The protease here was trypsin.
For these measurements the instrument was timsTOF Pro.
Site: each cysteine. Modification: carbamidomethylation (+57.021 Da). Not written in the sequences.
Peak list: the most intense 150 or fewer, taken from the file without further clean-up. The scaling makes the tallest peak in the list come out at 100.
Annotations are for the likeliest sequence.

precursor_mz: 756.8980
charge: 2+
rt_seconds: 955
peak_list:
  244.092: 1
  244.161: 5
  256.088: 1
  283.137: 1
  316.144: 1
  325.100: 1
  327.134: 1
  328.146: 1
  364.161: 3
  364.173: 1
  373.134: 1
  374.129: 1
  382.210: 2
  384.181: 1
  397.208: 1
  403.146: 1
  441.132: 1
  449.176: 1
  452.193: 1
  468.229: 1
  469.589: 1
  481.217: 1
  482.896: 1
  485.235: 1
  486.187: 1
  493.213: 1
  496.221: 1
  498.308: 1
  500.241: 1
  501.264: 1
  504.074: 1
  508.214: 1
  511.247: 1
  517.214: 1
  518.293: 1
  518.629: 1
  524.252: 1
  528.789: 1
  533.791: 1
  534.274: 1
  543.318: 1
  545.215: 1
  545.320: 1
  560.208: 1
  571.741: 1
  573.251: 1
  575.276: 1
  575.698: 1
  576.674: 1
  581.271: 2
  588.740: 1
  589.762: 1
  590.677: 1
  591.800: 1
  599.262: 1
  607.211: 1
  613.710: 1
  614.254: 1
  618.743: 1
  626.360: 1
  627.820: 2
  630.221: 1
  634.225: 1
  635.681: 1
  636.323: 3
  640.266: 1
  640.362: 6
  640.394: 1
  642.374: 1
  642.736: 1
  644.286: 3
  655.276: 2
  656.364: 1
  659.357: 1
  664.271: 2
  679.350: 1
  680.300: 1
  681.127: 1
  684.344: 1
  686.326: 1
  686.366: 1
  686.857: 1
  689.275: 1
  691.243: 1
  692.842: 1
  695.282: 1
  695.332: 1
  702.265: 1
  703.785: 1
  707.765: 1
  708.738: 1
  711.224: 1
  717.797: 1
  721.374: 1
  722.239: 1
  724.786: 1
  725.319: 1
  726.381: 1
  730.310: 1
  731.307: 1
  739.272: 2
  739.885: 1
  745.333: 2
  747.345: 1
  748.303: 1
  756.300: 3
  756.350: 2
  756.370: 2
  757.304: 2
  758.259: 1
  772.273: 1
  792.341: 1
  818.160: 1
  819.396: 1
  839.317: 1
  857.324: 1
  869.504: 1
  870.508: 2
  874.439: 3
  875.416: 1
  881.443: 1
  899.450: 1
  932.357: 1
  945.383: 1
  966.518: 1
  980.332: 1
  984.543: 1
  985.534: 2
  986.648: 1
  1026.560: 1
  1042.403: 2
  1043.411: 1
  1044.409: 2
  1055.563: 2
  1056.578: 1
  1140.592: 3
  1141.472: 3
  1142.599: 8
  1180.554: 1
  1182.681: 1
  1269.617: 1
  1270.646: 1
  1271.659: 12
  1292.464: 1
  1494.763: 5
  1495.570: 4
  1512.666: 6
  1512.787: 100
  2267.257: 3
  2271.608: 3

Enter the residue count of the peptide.
15 amino acid residues.

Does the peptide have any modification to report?
No, there is none to report.

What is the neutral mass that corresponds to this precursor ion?
1511.781 Da, the result of (m/z minus 1.00728) times 2.

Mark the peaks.
1512.787 (precursor); 1142.599 (y11); 640.362 (y6); 244.161 (y2); 1140.592 (b12); 636.323 (y12++); 644.286 (b7); 745.333 (b8); 1055.563 (y10); 511.247 (b6-H2O); 984.543 (y9); 869.504 (y8); 403.146 (ESAD internal); 966.518 (y9-H2O); 721.374 (y14++); 397.208 (PAVE internal); 543.318 (y5); 1269.617 (b13)

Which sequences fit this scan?
AAVESADTKPAVEPK (99%)

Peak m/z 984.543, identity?
The peak at m/z 984.543 comes from y9, that is, the last 9 residues (DTKPAVEPK), charge 1+.

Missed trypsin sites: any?
There are none.